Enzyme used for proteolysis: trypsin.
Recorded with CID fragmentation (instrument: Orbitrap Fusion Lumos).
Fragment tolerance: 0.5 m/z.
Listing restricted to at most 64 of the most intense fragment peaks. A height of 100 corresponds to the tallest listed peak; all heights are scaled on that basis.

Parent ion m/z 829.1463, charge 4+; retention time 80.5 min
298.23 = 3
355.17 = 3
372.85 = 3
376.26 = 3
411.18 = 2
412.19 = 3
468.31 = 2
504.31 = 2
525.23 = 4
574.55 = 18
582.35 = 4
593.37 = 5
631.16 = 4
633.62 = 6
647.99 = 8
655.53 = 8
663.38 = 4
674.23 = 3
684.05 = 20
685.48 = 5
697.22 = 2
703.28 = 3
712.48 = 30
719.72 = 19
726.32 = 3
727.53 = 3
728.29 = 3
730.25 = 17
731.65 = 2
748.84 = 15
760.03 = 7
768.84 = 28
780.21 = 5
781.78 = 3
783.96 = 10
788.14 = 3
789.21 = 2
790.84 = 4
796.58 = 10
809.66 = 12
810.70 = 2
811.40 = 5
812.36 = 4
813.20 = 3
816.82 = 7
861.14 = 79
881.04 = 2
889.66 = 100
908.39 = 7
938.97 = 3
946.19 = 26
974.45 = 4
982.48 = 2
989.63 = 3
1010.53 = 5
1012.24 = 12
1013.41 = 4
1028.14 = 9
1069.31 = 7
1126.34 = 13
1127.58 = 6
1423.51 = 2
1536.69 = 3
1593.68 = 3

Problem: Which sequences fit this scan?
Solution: [+229.1629]-QGS[+79.9663]DEWGGPAELGPGEAGPGWQDK[+229.1629]PPR
Reliability: secure
Lower-ranked matches: none

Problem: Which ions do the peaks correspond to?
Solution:
* 726.32 = y4
* 655.53 = y9++
* 684.05 = y10++
* 783.96 = y12++
* 861.14 = y14++
* 574.55 = y14+++
* 889.66 = y15++
* 946.19 = y16++
* 1010.53 = y17++
* 730.25 = y19+++
* 582.35 = b3
* 697.22 = b4
* 1012.24 = b6
* 1069.31 = b7
* 1126.34 = b8
* 647.99 = b10++
* 1423.51 = b11
* 712.48 = b11++
* 1536.69 = b12
* 768.84 = b12++
* 1593.68 = b13
* 938.97 = b16++
* 974.45 = b17++
* 728.29 = b5-H3PO4
* 719.72 = y11++ or b12-H3PO4++
* 1013.41 = b6 isotope